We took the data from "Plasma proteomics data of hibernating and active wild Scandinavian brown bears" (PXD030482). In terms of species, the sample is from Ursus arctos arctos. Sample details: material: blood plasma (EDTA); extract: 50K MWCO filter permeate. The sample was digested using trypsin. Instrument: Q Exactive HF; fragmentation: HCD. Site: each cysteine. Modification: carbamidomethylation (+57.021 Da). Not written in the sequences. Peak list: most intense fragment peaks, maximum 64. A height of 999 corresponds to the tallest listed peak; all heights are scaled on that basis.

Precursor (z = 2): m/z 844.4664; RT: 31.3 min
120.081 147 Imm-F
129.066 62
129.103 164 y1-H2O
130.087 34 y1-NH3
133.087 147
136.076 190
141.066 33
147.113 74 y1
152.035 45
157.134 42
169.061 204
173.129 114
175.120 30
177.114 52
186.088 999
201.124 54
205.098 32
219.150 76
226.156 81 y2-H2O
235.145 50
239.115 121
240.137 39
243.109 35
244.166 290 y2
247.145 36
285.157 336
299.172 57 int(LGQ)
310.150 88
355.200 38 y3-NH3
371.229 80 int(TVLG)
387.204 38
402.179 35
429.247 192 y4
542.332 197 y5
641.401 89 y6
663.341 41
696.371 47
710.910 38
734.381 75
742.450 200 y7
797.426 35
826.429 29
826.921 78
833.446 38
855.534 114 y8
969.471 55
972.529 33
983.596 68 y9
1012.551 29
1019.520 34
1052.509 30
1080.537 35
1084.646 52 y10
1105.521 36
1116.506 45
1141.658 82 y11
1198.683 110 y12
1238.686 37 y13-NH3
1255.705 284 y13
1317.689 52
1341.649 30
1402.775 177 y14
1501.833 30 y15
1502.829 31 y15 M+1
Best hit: WVFGGGTQLTVLGQPK (confidence 99%)
Mods: none
Molecular formula: C79H122N20O21
Calculated mass: 1686.9093 Da
Mass error: +5.3 ppm
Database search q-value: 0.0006
Protein match: Ig-like domain-containing protein (A0A452RK16)
Location: 150-165
Precursor neutral mass: 1686.918 Da